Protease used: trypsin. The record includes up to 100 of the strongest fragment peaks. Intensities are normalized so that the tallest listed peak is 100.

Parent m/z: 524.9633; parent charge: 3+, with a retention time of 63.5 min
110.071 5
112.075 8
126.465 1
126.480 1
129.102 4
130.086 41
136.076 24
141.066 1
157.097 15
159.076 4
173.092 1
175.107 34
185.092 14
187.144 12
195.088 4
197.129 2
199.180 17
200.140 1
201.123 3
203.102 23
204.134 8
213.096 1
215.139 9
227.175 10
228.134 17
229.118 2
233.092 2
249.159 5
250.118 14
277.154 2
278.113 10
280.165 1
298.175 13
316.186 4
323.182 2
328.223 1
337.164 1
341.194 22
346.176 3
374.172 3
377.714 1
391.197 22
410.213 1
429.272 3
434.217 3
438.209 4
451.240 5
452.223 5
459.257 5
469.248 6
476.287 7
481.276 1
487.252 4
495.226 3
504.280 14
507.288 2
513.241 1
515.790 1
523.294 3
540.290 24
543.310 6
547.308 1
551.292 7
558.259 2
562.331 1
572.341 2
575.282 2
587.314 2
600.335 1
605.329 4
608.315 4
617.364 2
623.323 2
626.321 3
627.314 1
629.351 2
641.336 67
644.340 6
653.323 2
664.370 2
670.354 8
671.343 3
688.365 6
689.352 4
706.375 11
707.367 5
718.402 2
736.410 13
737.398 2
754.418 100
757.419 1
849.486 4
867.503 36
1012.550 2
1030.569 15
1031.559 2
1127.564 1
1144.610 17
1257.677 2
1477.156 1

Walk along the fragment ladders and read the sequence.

Neutral precursor mass: 1571.868 Da, from m/z 524.9633 at charge 3+.

y series, read from the C-terminus, beginning at water plus a proton (19.018):
y2 204.134: +185.116 = perhaps G + K (order unknown)
y3 341.194: +137.060 = H
y4 469.248: +128.054 = Q
y5 540.290: +71.042 = A
y6 641.336: +101.046 = T
y7 754.418: +113.082 = L/I
y8 867.503: +113.085 = L/I
y9 1030.569: +163.066 = Y
y10 1144.610: +114.041 = N
y11 1257.677: +113.067 = L/I
Taking the last y ion from MH+ leaves 315.20 = a gap that this step does not resolve

The b ions, taken from the N-terminus, build up from a proton (1.007):
b2 203.102: +202.095 = perhaps A + M, or T + T (order unknown)
b3 316.186: +113.084 = L/I
b4 429.272: +113.086 = L/I
b5 543.310: +114.038 = N
b6 706.375: +163.065 = Y

These steps get as far as [202.095 Da]LLNYLLTAQH[185.116 Da], leaving the gaps open. Read L as L or I.

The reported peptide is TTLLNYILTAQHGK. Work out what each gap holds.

The gap of 202.095 is TT, calculated 202.095.
The gap of 185.116 is GK, calculated 185.116.
The peptide's calculated mass is 1571.867 Da.

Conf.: 99%
Assigned peaks:
204.13: y2
341.19: y3
469.25: y4
540.29: y5
641.34: y6
754.42: y7
377.71: y7++
867.50: y8
1030.57: y9
515.79: y9++
1144.61: y10
1257.68: y11
629.35: y11++
736.41: y13++
203.10: b2
316.19: b3
429.27: b4
543.31: b5
706.38: b6
129.10: y1-H2O
130.09: y1-NH3
323.18: y3-H2O
451.24: y4-H2O
452.22: y4-NH3
623.32: y6-H2O
737.40: y7-NH3
849.49: y8-H2O
1012.55: y9-H2O
185.09: b2-H2O
298.18: b3-H2O
688.37: b6-H2O
689.35: b6-NH3
175.11: a2
173.09: internal TA
187.14: internal TL-CO
195.09: internal HG
197.13: internal TL-H2O
199.18: internal LL-CO
200.14: internal LN-CO
215.14: internal TL
227.18: internal LL
228.13: internal LN
249.16: internal YI-CO
250.12: internal NY-CO
277.15: internal YI
278.11: internal NY
328.22: internal TLL
337.16: internal AQH
391.20: internal LNY
438.21: internal TAQH
504.28: internal LLNY
110.07: H immonium
136.08: Y immonium